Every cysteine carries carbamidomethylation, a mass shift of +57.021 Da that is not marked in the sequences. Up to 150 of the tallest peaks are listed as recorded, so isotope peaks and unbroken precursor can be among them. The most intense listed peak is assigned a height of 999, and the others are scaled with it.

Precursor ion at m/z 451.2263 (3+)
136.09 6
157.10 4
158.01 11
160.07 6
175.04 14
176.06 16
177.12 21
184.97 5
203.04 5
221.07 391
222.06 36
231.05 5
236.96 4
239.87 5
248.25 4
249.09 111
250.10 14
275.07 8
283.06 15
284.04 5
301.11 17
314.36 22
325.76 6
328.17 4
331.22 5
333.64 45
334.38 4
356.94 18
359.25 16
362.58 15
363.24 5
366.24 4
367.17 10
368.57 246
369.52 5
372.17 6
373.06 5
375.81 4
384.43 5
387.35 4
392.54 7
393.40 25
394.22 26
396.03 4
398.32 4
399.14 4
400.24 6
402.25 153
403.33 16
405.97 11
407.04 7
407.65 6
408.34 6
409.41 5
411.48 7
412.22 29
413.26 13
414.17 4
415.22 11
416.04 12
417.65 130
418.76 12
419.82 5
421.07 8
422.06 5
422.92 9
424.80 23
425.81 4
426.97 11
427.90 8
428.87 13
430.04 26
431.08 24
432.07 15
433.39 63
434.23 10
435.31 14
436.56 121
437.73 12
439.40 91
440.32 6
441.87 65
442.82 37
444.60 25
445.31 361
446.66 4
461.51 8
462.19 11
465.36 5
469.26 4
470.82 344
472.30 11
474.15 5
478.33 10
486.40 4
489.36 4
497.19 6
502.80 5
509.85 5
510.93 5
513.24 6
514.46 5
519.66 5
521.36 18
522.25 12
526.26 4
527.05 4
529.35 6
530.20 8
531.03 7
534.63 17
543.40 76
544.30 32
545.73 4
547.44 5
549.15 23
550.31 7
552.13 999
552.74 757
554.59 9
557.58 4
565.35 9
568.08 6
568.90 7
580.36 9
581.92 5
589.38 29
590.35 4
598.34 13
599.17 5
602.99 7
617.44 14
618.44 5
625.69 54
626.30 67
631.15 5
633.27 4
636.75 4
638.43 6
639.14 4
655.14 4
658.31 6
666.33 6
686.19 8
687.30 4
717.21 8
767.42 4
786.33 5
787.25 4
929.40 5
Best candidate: TFYHHTSFRR
Estimated probability: 0.99
Formula: C62H86N20O15; Monoisotopic mass: 1350.6582 Da; Precursor mass error: -0.8 ppm; Share of listed intensity explained: 56%; Cleavages seen: 6 of 9; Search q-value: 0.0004
Identified fragments: 552.13 y8++, 221.07 a2, 445.31 p-H2O+++, 470.82 y7++, 368.57 y8+++, 402.25 y6++, 417.65 y9+++, 249.09 b2, 543.40 y8-H2O++, 625.69 y9++, 333.64 y5++, 412.22 b3, 589.38 b9++, 549.15 b4, 550.31 b4 iso1

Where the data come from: Sample details: run type: standard; material: synthetic tryptic peptide pool. The mass spectrometer used was Orbitrap Fusion ETD, with CID as the fragmentation method. Low-resolution MS/MS; allow 0.5 m/z on fragment masses. Origin: chemical peptide synthesis.